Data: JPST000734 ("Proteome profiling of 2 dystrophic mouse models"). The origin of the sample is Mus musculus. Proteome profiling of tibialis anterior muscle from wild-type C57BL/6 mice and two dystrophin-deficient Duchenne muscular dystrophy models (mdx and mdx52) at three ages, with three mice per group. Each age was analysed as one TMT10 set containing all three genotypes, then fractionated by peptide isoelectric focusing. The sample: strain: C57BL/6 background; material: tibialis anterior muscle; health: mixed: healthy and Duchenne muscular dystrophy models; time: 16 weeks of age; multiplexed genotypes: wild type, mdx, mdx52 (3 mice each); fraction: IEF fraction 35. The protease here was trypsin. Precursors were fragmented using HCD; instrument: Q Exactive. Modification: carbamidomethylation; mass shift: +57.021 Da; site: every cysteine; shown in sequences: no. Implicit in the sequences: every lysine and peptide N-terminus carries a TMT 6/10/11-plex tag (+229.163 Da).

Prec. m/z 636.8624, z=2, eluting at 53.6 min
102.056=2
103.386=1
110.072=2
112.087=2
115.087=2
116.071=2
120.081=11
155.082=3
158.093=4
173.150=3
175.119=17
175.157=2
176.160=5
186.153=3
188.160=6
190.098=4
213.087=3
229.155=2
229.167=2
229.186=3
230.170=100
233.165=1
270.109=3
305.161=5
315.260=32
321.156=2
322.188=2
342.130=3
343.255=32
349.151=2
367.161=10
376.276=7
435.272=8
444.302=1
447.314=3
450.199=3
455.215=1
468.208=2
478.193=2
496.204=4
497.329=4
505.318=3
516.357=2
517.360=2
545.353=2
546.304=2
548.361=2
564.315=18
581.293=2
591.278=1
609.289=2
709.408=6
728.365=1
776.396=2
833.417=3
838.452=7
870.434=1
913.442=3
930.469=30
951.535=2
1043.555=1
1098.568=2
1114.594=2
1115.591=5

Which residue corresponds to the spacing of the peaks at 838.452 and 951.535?
Gap: 113.083 | Match: leucine or isoleucine (L/I) | Residue mass: 113.084

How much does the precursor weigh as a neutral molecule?
1271.710 Da, calculated as (m/z − 1.00728) × 2.

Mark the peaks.
m/z 175.12: y1 +R
m/z 322.19: y2 +F
m/z 435.27: y3 +L
m/z 564.32: y4 +E
m/z 776.40: y6 +PD
m/z 833.42: y7 +G
m/z 930.47: y8 +P
m/z 343.26: b1 +L
m/z 497.33: b3 +PG
m/z 709.41: b5 +PD
m/z 838.45: b6 +E
m/z 951.54: b7 +L
m/z 158.09: y1-NH3
m/z 305.16: y2-NH3
m/z 546.30: y4-H2O
m/z 913.44: y8-NH3
m/z 315.26: a1
m/z 155.08: int PG
m/z 213.09: int PD
m/z 270.11: int GPD
m/z 342.13: int PDE
m/z 367.16: int PGPD
m/z 455.22: int PDEL
m/z 496.20: int PGPDE
m/z 609.29: int PGPDEL
m/z 102.06: imm(E)
m/z 112.09: imm(R-NH3)
m/z 120.08: imm(F)
m/z 230.17: intact tag

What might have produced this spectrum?
LPGPDELFR
Conf.: almost certain